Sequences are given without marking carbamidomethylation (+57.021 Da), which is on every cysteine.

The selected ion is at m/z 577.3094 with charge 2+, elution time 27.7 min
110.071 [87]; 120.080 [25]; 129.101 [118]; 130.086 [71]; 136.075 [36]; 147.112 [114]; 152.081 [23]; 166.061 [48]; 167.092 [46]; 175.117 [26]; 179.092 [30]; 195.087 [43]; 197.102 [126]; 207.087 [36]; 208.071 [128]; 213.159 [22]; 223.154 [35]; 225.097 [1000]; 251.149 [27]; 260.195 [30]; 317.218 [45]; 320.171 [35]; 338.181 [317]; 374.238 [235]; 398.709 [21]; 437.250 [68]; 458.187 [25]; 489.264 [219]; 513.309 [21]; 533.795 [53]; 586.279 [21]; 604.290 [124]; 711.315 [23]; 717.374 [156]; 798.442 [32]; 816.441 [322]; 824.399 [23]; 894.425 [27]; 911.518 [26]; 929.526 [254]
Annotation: 147.11 (y1 +K), 260.20 (y2 +L), 317.22 (y3 +G), 374.24 (y4 +G), 489.26 (y5 +N[Deamidated]), 604.29 (y6 +D), 717.37 (y7 +L), 816.44 (y8 +V), 929.53 (y9 +I), 533.80 (y10 2+ +H), 225.10 (b2 +SH), 338.18 (b3 +I), 437.25 (b4 +V), 894.43 (b9), 129.10 (y1-H2O), 130.09 (y1-NH3), 586.28 (y6-H2O), 911.52 (y9-H2O), 207.09 (b2-H2O), 320.17 (b3-H2O), 197.10 (a2), 213.16 (int(IV)), 223.15 (int(HI-CO)), 251.15 (int(HI)), 110.07 (imm(H))
Match: SHIVLDN[Deamidated]GGLK (firm)
Modifications: deamidation on N7
Formula: C50H84N14O17
Intensity explained: 87%
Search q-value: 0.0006

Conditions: Digested with trypsin. MS/MS on Orbitrap Exploris 480, fragmentation by HCD.